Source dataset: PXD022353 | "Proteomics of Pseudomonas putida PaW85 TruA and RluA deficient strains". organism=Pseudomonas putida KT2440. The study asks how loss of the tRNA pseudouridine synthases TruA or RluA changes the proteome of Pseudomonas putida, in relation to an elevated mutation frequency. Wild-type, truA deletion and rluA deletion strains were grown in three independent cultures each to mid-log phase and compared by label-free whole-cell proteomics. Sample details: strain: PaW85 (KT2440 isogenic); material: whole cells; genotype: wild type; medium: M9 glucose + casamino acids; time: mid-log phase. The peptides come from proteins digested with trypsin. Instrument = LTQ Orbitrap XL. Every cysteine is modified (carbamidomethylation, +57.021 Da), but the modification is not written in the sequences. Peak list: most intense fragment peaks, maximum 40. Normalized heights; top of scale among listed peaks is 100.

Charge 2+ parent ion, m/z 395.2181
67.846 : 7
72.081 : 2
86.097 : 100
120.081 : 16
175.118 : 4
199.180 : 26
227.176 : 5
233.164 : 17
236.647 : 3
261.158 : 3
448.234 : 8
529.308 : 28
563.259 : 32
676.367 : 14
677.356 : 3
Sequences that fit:
* LLDMAAR (confidence 0.98)
Molecular formula: C33H60N10O10S
Calculated mass: 788.4215 Da
Mass error: +0.2 ppm
Matched intensity: 66%
Cleavages seen: 3 of 6
Organism: Pseudomonas putida
Peak identities:
67.846 : 7 none
72.081 : 2 none
86.097 : 100 L/I immonium
120.081 : 16 none
175.118 : 4 y1
199.180 : 26 a2
227.176 : 5 b2
233.164 : 17 none
236.647 : 3 none
261.158 : 3 none
448.234 : 8 y4
529.308 : 28 none
563.259 : 32 y5
676.367 : 14 none
677.356 : 3 none